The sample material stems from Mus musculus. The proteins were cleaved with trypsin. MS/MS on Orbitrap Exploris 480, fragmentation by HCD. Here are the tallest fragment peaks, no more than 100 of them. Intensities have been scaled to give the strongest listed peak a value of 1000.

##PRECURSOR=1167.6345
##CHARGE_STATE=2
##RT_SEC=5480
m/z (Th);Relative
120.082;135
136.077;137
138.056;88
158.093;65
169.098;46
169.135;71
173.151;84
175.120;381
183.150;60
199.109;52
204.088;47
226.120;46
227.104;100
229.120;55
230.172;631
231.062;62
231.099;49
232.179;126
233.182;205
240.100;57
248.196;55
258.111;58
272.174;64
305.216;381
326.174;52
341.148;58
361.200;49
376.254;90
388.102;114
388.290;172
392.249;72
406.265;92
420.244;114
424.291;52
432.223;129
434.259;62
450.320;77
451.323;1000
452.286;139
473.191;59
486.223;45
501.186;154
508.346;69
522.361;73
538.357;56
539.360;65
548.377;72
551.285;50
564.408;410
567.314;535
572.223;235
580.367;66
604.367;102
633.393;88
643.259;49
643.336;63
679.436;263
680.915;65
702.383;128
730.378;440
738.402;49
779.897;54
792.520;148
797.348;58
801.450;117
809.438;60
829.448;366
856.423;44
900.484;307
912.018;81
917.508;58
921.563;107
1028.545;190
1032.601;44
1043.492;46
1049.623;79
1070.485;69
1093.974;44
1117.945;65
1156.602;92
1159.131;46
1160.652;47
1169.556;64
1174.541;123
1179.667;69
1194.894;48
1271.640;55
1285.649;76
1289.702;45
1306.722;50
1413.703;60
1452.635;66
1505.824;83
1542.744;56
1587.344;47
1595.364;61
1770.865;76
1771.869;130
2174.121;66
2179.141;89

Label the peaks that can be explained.
  120.082 immonium F
  136.077 immonium Y
  229.120 int LD
  240.100 int QE-H2O
  258.111 int QE
  305.216 intact tag
  424.291 a1
  451.323 y1
  452.286 b1
  486.223 int QELD
  564.408 y2
  567.314 b2
  679.436 y3
  702.383 a3
  730.378 b3
  792.520 y4
  801.450 a4
  829.448 b4
  900.484 b5
  921.563 y5
  1028.545 b6
  1032.601 y6-NH3
  1049.623 y6
  1156.602 b7
  1159.131 parent-NH3++
  1160.652 y7-H2O
  1285.649 b8
  1289.702 y8-NH3
  1306.722 y8
  1413.703 b9
  1505.824 y10
  1542.744 b10
  1770.865 b12
  1771.869 b12 M+1

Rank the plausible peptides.
(tmtpro)-FDYVAQQEQELDIK(tmtpro)
Assignment confidence: 99%

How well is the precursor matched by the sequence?
theoretical_mz=1167.6273; error=+6.2 ppm.

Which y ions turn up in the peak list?
y1, y2, y3, y4, y5, y6, y8 and y10.

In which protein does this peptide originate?
SH2/SH3 adapter protein Nck1 (Nck1, Q99M51), residues 11 to 24.

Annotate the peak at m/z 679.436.
m/z 679.436 represents y3, namely the last 3 residues (DIK), charge 1+.